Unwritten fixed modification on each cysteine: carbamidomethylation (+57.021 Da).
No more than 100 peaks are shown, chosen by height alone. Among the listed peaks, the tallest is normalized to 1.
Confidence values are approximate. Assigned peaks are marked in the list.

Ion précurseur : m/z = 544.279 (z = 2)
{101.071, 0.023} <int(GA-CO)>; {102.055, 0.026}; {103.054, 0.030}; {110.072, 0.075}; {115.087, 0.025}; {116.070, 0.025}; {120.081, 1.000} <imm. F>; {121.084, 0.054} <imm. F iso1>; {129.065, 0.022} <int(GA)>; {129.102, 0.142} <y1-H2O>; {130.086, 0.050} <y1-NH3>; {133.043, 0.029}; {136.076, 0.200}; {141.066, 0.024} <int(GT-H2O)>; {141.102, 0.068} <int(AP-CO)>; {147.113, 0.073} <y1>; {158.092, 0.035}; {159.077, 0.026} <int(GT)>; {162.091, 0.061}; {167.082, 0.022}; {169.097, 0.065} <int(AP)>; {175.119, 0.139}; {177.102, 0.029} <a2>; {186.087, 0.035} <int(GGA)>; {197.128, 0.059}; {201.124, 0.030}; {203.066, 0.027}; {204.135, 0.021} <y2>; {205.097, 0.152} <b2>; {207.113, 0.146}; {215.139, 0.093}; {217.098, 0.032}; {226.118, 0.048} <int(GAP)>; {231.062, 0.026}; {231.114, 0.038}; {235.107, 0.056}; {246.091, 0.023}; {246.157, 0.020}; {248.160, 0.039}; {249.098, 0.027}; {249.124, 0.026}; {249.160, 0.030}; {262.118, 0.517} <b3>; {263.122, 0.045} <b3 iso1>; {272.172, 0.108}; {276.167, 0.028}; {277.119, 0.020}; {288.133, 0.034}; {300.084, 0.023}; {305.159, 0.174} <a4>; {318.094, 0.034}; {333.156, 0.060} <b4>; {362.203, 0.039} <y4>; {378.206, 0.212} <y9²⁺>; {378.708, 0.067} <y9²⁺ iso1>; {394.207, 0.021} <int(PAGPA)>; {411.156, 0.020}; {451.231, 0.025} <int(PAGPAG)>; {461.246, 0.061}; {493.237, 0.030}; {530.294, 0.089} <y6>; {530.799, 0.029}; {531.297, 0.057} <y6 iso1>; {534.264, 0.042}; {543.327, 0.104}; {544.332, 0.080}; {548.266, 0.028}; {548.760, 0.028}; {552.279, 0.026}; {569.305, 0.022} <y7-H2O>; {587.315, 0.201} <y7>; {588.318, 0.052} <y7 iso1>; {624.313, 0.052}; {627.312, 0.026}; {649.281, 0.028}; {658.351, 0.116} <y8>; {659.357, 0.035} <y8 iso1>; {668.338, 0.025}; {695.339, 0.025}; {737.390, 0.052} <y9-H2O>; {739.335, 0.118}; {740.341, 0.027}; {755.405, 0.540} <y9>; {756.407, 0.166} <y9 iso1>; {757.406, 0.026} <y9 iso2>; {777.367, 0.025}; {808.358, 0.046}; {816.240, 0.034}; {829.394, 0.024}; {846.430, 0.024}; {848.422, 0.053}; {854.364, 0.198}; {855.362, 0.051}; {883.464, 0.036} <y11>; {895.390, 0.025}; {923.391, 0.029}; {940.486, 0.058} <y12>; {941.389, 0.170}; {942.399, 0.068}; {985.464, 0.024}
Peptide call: FGGAPAGPAGTGK - confident, 99%
PTMs: none
Elemental formula: C48H74N14O15
Calculated monoisotopic mass: 1086.5458 Da
Share of listed intensity explained: 59%
Backbone bonds with an ion: 10 of 12
Organism: Homo sapiens
Order not fixed by the main ion series: P8-A9, G10-T11

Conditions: The specimen is from Homo sapiens. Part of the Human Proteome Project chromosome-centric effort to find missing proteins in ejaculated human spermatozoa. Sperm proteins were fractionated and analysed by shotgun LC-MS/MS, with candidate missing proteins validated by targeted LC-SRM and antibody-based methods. Sample conditions: material: ejaculated spermatozoa. The digest was prepared with trypsin. For these spectra the fragmentation method was HCD.